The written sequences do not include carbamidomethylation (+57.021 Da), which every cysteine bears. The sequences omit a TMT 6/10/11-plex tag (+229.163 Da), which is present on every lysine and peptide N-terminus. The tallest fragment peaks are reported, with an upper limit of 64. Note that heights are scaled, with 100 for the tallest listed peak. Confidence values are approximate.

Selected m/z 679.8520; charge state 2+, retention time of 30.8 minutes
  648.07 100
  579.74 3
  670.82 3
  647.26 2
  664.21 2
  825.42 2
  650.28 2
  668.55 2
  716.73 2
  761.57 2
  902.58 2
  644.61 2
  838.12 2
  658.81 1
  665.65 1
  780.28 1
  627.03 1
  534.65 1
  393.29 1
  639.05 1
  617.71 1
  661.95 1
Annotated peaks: 825.42 [b_5] | 664.21 [y_5-NH3] | 670.82 [prec-H2O 2+]
Possible identities:
  YGEVM(ox)PVYR - highly likely
Modified residues: oxidation on M5; Molecular formula: C59[13C]4H96N13[15N]O17S; Monoisotopic mass: 1357.6903 Da; Precursor error: -0.6 ppm; Matched intensity: 5%; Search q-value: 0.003; Protein's organism: Homo sapiens; Measured neutral mass: 1357.689 Da

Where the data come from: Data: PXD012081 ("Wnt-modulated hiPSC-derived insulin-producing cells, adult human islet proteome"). The origin of the sample is Homo sapiens. Experimental condition: run type: fraction series; material: hiPSC-derived pancreatic endocrine cells and adult pancreatic islets (mixed in TMT pool); extract: basic pH reversed-phase peptide fraction. Digestion enzyme: trypsin. Spectra were acquired by CID fragmentation; the instrument was Orbitrap Fusion. Fragments were measured at unit resolution, so match them within 0.5 m/z.